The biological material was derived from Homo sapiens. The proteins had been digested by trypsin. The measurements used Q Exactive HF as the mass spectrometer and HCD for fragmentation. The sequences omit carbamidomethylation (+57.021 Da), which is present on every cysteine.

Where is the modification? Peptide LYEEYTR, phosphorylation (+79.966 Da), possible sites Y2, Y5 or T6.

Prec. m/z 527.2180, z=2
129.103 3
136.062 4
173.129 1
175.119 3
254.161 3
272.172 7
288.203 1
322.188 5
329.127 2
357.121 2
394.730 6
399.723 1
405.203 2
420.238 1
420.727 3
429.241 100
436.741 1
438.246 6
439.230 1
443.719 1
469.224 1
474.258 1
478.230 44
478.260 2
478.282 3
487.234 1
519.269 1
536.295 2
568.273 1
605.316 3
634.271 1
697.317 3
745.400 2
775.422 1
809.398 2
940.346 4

The position is Y2, as in LY[Phospho]EEYTR. The ions b(2) at 357.121, y(4) at 568.273 and y(5) at 697.317 fit Y2 and not Y5. Evidence: b(2) at 357.121, y(4) at 568.273 and y(5) at 697.317. Fits Y2. Does not fit T6.

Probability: 99%
Identified fragments: y(1) (175.119), a(2) (329.127), b(2) (357.121), y(3) (439.230), precursor-H3PO4^2+ (478.230), y(4) (568.273), y(5) (697.317), y(6) (940.346)